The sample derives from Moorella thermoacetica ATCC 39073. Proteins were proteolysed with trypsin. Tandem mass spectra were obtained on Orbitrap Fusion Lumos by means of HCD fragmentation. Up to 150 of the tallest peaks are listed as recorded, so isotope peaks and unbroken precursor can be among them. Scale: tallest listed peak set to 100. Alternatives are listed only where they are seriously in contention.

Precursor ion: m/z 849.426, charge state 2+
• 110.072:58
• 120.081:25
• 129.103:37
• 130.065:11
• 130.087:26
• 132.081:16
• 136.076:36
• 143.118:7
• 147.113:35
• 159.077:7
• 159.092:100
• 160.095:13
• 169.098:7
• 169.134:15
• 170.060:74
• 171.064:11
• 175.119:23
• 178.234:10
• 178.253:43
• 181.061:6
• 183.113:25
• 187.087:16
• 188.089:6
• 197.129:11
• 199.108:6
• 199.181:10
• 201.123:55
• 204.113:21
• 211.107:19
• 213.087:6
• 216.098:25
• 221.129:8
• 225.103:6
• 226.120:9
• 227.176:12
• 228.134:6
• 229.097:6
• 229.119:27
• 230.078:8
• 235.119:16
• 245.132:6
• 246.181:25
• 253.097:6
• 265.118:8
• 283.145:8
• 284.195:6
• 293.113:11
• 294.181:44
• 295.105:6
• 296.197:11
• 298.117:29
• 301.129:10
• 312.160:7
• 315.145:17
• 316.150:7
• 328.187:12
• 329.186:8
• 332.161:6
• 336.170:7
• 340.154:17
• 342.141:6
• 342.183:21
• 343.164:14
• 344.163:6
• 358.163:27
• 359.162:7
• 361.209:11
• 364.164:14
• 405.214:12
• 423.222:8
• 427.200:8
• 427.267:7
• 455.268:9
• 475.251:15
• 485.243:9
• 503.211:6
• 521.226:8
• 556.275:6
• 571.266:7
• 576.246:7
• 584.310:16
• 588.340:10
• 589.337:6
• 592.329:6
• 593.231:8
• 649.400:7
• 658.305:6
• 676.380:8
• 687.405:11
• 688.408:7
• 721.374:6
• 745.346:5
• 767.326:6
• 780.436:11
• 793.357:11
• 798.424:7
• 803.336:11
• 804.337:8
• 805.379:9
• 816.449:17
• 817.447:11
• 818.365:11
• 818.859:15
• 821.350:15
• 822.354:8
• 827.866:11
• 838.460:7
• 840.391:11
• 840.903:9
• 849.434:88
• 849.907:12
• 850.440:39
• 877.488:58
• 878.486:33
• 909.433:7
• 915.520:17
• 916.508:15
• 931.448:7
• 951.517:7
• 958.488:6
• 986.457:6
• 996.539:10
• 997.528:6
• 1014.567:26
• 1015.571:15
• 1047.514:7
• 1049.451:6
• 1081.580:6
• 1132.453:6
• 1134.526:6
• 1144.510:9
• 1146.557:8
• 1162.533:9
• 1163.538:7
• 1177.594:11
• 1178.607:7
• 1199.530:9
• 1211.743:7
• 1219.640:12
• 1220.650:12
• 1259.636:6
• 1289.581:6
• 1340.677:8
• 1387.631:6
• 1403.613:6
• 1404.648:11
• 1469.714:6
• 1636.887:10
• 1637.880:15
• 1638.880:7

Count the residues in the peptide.
Number of residues: 13.

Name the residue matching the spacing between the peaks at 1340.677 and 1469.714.
Spacing 129.037 -> glutamate (E), residue mass 129.043.

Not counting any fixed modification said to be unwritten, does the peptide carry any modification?
No, none to report.

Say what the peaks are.
  110.072 H immonium
  120.081 F immonium
  129.103 y1-H2O
  130.087 y1-NH3
  136.076 Y immonium
  147.113 y1
  201.123 a2
  211.107 b2-H2O
  229.119 b2
  294.181 y2
  340.154 b3-H2O
  342.183 int PML
  358.163 b3
  405.214 y3-H2O
  423.222 y3
  455.268 int PMLL
  503.211 b4-H2O
  521.226 b4
  584.310 int PMLLE
  649.400 y5
  780.436 y6
  793.357 a6
  803.336 b6-H2O
  804.337 b6-H2O isotope
  821.350 b6
  822.354 b6 isotope
  840.903 parent-NH3++
  877.488 y7
  878.486 y7 isotope
  996.539 y8-H2O
  997.528 y8-NH3
  1049.451 b8
  1134.526 a9
  1144.510 b9-H2O
  1162.533 b9
  1163.538 b9 isotope
  1340.677 y10
  1404.648 b11
  1469.714 y11

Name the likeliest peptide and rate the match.
1) EVEYYHPMLLEFK - 90%

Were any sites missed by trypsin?
Zero missed sites.

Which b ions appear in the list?
b2, b3, b4, b6, b8, b9 and b11.

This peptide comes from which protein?
Uncharacterized protein (Moth_1802, Q2RHI7), residues 132 to 144.